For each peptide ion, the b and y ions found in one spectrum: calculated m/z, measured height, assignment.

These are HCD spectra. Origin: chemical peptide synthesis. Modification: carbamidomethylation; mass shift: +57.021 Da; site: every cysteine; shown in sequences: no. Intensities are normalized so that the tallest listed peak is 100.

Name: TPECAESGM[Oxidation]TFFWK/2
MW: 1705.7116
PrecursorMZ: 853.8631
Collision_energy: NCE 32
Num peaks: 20
147.113 42 y1
199.108 89 b2
328.150 46 b3
333.192 100 y2
480.261 54 y3
488.181 30 b4
559.218 22 b5
627.329 32 y4
688.261 25 b6
728.377 25 y5
775.293 6 b7
803.339 40 y13^2
832.314 7 b8
932.433 21 y7
1019.466 58 y8
1080.397 6 b10
1148.508 40 y9
1219.545 37 y10
1379.576 37 y11
1508.618 24 y12

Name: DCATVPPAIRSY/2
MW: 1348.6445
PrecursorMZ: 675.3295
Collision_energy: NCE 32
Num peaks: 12
182.081 13 y1
276.065 18 b2
347.102 8 b3
402.224 9 y7^2
425.214 2 y3
448.150 7 b4
538.298 1 y4
706.388 5 y6
803.441 100 y7
902.509 9 y8
1003.557 7 y9
1074.594 5 y10

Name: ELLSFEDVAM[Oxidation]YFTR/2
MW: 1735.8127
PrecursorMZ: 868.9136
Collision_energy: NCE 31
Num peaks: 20
175.119 10 y1
243.134 100 b2
276.167 16 y2
356.218 15 b3
423.235 17 y3
443.250 9 b4
574.258 2 y9^2
586.298 26 y4
647.792 5 y10^2
719.361 2 b6
733.334 23 y5
747.850 1 y12^2
804.371 69 y6
834.388 4 b7
903.439 33 y7
1018.466 60 y8
1147.509 64 y9
1294.577 45 y10
1381.609 63 y11
1494.693 16 y12

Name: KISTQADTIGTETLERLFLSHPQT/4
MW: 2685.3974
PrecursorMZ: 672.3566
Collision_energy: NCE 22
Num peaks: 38
120.066 3 y1
242.186 1 b2
315.184 1 b6^2
345.177 7 y3
372.698 3 b7^2
423.222 16 b8^2
479.764 3 b9^2
508.275 3 b10^2
549.806 3 y9^2
557.962 3 y14^3
558.325 4 b5
558.798 2 b11^2
569.268 3 y5
576.969 3 y15^3
582.307 3 b16^3
614.328 8 y10^2
614.663 4 y16^3
623.320 2 b12^2
629.362 3 b6
648.346 2 y17^3
670.870 6 y11^2
673.844 1 b13^2
682.352 4 y6
721.394 18 y12^2
744.389 7 b7
785.915 14 y13^2
829.420 3 y7
836.439 16 y14^2
845.436 28 b8
856.454 19 b23^3
864.949 100 y15^2
872.957 1 b16^2
921.491 9 y16^2
929.499 2 b17^2
958.520 6 b9
972.015 4 y17^2
1015.542 2 b10
1029.529 2 y18^2

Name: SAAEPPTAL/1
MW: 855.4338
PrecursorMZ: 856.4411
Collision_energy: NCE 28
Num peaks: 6
230.114 2 b3
401.239 4 y4
456.209 2 b5
498.292 100 y5
654.309 2 b7
725.346 7 b8

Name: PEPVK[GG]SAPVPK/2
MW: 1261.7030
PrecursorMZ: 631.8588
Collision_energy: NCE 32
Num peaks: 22
147.113 8 y1
227.103 37 b2
244.166 100 y2
324.155 3 b3
343.234 1 y3
420.751 2 y7^2
423.224 5 b4
440.287 11 y4
460.745 2 b8^2
470.285 5 y8^2
511.324 5 y5
518.811 89 y9^2
598.356 16 y6
665.362 6 b5
752.394 4 b6
823.431 10 b7
840.494 20 y7
920.484 3 b8
939.562 7 y8
1019.552 21 b9
1036.615 74 y9
1165.658 5 y10

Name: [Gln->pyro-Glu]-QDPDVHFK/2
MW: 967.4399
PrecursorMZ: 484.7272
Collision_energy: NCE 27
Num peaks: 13
147.113 6 y1
227.066 4 b2
294.181 13 y2
324.119 2 b3
371.698 100 y6^2
429.211 2 y7^2
431.240 17 y3
439.146 9 b4
530.309 8 y4
645.336 11 y5
675.273 7 b6
742.388 8 y6
822.342 2 b7

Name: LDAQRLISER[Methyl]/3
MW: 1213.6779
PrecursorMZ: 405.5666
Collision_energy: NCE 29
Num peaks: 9
189.135 6 y1
229.118 2 b2
405.209 100 y3
458.272 1 y7^2
493.791 27 y8^2
518.293 2 y4
551.304 40 y9^2
631.377 2 y5
697.399 1 b6